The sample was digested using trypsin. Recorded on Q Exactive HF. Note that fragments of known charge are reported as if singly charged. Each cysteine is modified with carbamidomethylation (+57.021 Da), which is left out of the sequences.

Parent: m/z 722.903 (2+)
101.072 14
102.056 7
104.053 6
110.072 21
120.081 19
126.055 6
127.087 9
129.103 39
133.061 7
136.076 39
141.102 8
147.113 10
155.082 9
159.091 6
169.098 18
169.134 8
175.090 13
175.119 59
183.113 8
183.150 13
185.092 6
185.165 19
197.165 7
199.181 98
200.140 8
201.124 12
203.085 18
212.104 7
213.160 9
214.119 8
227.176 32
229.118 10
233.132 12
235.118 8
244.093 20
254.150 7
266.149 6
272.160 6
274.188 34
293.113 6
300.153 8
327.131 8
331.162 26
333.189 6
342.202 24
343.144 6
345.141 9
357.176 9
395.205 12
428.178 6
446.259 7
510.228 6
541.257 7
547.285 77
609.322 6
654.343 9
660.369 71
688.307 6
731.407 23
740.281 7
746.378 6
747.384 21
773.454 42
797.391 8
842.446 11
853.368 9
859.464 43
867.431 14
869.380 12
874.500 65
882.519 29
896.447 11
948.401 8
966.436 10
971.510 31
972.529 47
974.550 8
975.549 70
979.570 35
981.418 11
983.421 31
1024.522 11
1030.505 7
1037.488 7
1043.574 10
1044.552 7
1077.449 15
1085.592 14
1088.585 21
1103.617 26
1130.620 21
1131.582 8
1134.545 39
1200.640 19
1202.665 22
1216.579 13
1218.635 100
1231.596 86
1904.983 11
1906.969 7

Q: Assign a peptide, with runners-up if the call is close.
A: LIDQTTLLGSVER - 0.99

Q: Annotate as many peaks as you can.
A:
m/z 101.072: immonium Q
m/z 102.056: immonium E
m/z 175.119: y1
m/z 199.181: a2
m/z 227.176: b2
m/z 327.131: int. DQT-H2O
m/z 331.162: int. QTT
m/z 342.202: b3
m/z 345.141: int. DQT
m/z 357.176: int. IDQ
m/z 547.285: y5
m/z 654.343: b6-H2O
m/z 660.369: y6
m/z 773.454: y7
m/z 874.500: y8
m/z 975.549: y9
m/z 1085.592: y10-H2O
m/z 1103.617: y10
m/z 1218.635: y11